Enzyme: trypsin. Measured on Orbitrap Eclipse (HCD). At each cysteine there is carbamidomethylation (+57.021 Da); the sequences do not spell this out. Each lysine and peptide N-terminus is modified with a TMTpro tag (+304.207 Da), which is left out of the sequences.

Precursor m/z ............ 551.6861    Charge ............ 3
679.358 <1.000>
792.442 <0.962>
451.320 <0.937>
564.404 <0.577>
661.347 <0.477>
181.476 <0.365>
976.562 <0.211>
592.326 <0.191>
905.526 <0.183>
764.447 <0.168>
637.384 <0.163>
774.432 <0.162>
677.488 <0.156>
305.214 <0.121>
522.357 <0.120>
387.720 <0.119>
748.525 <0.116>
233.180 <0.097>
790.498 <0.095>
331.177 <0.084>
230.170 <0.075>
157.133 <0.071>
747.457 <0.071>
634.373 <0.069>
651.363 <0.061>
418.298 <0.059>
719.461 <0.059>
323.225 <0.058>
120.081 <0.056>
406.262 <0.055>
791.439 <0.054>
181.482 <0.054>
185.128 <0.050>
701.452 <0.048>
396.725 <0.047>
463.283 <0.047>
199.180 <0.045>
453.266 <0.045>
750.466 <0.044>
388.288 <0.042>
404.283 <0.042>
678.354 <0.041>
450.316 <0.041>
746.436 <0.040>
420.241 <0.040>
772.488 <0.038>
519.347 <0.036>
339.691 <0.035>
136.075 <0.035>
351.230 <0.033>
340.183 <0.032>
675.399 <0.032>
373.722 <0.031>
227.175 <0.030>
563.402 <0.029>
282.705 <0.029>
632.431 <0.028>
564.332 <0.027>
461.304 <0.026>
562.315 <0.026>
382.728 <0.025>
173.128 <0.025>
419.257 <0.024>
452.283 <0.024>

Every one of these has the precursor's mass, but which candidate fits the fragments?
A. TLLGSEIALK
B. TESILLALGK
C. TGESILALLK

C, i.e. TGESILALLK. b and y ions matched to peaks: 8 for A, 2 for B and 12 for C.

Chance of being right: 99%
Peak labels:
679.358	b4
792.442	b5
451.320	y1
564.404	y2
661.347	b4-H2O
976.562	b7
592.326	b3
905.526	b6
764.447	a5
774.432	b5-H2O
677.488	y3
305.214	intact tag
522.357	y7-H2O++
748.525	y4
157.133	int(LA-CO)
651.363	a4
406.262	b1
185.128	int(LA)
463.283	b2
199.180	int(IL-CO)
227.175	int(IL)
282.705	y2++
564.332	a3